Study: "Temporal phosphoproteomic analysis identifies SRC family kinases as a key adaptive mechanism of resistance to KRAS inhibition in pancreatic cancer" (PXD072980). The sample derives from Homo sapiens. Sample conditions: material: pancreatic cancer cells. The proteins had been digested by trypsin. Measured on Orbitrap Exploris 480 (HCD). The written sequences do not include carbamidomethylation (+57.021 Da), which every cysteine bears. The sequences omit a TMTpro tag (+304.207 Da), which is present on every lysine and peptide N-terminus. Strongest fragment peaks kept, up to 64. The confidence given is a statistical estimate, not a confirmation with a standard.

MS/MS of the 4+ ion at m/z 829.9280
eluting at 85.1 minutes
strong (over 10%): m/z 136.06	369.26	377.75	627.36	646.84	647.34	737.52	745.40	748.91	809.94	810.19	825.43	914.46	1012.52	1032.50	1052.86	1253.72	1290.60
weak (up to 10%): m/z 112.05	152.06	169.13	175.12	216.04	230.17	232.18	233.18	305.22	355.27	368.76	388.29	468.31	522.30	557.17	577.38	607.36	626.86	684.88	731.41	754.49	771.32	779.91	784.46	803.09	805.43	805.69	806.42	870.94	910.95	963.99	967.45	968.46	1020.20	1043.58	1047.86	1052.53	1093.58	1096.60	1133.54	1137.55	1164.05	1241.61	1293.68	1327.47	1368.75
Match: KPTY[Phospho]DPVSEDQDPLSSDFKR (99%)
Modifications: phosphorylation on Y4; Share of listed intensity explained: 67%; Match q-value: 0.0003; Protein: Activated CDC42 kinase 1 (TNK2, Q07912); Position in protein: 515-534; Protein's organism: Homo sapiens
Fragment matches: y1 at 175.12, immonium Y(ph) at 216.04, whole tag at 305.22, b1++ at 369.26, y3++ at 377.75, b3++ at 468.31, y6++ at 522.30, internal PTY[Phospho]D at 557.17, y8++ at 627.36, b5++ at 647.34, y9++ at 684.88, b1 at 737.52, b7++ at 745.40, y10++ at 748.91, y3 at 754.49, b8-H2O++ at 779.91, parent-H3PO4++++ at 805.43, parent-H3PO4++++ iso1 at 805.69, y11++ at 806.42, parent-H2O++++ at 825.43, y12++ at 870.94, b10++ at 910.95, y13++ at 914.46, y14++ at 963.99, y15++ at 1012.52, b12++ at 1032.50, y6 at 1043.58, y8 at 1253.72, y19++ at 1290.60, b5 at 1293.68, y9 at 1368.75